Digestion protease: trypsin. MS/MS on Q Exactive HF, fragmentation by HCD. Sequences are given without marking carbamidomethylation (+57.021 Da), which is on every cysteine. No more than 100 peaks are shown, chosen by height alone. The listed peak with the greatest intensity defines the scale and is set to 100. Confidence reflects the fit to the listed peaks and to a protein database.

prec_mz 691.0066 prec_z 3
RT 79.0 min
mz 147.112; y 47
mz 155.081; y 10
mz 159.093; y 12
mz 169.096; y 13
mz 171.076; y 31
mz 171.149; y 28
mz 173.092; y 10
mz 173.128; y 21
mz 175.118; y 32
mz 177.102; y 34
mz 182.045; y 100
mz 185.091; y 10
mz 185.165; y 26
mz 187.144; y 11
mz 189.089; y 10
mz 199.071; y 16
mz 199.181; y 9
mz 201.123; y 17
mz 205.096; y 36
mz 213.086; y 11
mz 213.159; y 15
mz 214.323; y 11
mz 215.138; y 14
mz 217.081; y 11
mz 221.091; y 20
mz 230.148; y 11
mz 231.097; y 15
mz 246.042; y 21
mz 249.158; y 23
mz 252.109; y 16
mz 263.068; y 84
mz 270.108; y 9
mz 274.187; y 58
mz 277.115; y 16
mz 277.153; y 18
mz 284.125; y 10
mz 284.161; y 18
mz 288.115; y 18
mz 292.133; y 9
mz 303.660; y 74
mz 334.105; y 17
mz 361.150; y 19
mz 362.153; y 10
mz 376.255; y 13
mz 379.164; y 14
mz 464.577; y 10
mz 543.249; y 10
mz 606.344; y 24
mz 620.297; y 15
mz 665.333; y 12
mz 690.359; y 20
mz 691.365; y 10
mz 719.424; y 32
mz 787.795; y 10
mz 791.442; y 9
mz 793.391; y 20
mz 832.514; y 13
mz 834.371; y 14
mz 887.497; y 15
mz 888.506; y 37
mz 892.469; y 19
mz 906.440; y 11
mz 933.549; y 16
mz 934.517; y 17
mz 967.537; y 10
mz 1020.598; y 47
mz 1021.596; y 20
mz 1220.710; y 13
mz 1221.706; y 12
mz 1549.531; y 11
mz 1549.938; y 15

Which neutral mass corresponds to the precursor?
Subtract 1.00728 from the m/z and multiply the result by 3: 2069.998 Da.

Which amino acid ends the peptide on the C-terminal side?
K, that is, lysine.

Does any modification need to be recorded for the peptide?
Yes, report oxidation on M2.

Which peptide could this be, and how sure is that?
DM[Oxidation]ATETDASLSTLLTETKK
Probability: 99%

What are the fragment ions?
263.068 (b2+); 147.112 (y1+); 1020.598 (y9+); 719.424 (y6+); 606.344 (y5+); 1021.596 (y9+ isotope); 334.105 (b3+); 199.071 (b2-CH4SO+); 933.549 (y8+); 1220.710 (y11+); 832.514 (y7+); 376.255 (y3+); 1221.706 (y11+ isotope); 270.108 (b3-CH4SO+)

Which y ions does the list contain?
y1, y3, y5, y6, y7, y8, y9 and y11.

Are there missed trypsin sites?
The sequence shows 1: after K18.

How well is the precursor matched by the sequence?
Calculated m/z: 691.0086; error: -2.8 ppm.